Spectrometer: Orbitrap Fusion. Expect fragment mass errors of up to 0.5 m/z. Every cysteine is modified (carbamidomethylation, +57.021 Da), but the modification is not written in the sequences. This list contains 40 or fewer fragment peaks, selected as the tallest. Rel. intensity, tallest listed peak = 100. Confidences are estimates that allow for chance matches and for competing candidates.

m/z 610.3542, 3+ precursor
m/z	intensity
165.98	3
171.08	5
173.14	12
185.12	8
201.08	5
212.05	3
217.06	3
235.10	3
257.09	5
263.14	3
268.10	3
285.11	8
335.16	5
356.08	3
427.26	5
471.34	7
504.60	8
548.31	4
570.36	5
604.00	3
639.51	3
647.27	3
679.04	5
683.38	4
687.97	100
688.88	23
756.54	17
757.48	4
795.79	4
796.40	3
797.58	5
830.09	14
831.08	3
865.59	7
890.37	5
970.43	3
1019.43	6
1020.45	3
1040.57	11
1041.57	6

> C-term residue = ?
Arginine (R).

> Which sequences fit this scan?
VAFHPAR[Label:13C(6)15N(4)]PFLLVASQR[Label:13C(6)15N(4)] 99%

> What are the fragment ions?
687.97	y12++
756.54	y13++
830.09	y14++
1040.57	y9
504.60	y13+++
185.12	y1
865.59	y15++
471.34	y4
1041.57	y9 M+1
570.36	y5
171.08	b2
683.38	y6
639.51	y11++
604.00	y10++
796.40	y7